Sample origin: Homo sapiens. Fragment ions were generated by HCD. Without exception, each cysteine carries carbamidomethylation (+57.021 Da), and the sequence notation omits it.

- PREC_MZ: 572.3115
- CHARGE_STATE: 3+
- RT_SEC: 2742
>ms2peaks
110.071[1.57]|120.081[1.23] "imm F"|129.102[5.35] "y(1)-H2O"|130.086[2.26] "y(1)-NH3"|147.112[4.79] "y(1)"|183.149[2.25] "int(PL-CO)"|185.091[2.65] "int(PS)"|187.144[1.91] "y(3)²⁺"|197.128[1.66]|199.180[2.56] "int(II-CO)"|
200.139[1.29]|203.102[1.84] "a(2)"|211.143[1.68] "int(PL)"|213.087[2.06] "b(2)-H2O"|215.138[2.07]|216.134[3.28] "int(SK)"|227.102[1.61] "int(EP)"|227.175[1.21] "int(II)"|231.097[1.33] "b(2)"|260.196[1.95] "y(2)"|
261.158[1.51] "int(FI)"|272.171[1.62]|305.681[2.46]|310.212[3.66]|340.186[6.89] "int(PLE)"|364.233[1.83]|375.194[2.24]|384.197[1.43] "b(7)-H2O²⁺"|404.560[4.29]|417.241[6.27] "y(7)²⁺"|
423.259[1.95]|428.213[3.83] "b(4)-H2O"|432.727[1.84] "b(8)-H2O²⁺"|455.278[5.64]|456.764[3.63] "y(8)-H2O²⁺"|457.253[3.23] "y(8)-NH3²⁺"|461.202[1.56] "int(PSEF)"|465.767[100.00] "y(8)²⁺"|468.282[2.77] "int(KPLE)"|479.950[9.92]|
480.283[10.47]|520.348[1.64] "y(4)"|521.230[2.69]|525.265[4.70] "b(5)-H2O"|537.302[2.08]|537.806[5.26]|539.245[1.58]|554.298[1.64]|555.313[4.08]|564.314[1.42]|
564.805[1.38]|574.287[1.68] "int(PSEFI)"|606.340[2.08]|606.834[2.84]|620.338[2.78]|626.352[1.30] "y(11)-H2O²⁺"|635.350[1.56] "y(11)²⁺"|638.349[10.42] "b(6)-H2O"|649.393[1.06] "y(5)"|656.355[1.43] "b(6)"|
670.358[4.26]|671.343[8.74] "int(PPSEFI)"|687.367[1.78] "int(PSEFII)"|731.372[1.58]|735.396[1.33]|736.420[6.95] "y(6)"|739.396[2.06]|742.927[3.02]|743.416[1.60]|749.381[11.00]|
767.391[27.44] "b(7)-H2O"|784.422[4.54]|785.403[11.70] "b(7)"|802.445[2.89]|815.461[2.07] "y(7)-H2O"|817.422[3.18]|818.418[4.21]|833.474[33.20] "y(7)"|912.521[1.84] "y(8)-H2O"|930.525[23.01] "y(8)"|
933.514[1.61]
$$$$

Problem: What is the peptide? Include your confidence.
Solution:
  ETSKPLEPPSEFIIK	high, 99%

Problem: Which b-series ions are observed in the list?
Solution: b2, b6 and b7.

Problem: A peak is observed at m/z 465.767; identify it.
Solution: What appears at m/z 465.767 is y(8)²⁺, namely the last 8 residues (PPSEFIIK), charge 2+.

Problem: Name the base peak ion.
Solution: That peak, m/z 465.767, is y(8)²⁺: the last 8 residues (PPSEFIIK), charge 2+.

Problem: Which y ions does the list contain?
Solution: y1, y2, y3, y4, y5, y6, y7, y8 and y11.